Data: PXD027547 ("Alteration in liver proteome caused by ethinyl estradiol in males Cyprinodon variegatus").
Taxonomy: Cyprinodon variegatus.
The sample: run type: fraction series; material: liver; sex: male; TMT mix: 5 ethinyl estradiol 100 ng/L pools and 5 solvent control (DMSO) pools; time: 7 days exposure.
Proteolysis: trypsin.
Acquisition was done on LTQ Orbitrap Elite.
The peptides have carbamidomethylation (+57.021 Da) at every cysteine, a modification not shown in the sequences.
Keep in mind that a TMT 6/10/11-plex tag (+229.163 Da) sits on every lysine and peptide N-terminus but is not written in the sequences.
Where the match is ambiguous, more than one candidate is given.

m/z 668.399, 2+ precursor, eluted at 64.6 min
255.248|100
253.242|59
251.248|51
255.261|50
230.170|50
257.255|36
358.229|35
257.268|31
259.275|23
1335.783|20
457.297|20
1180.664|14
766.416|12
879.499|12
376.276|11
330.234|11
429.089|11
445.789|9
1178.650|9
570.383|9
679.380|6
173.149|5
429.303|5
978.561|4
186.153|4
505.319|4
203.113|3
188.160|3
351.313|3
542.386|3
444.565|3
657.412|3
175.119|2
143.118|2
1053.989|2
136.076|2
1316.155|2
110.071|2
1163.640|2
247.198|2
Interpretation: QVISSSEK
Confidence: near certain
Theoretical neutral mass: 1334.7811 Da; Share of listed intensity explained: 32%; Protein: Ribosome biogenesis protein BOP1 (BOP1, A0A3Q2DK23); Location: 510-517; Organism: Cyprinodon variegatus; Observed mass: 1334.783 Da; Order not shown by the fragments: none
Assignments: whole tag 230.170, a1 330.234, b1 358.229, y1 376.276, a2 429.303, b2 457.297, y2 505.319, a3 542.386, b3 570.383, b4 657.412, y4 679.380, y5 766.416, y6 879.499, y7 978.561, parent 1335.783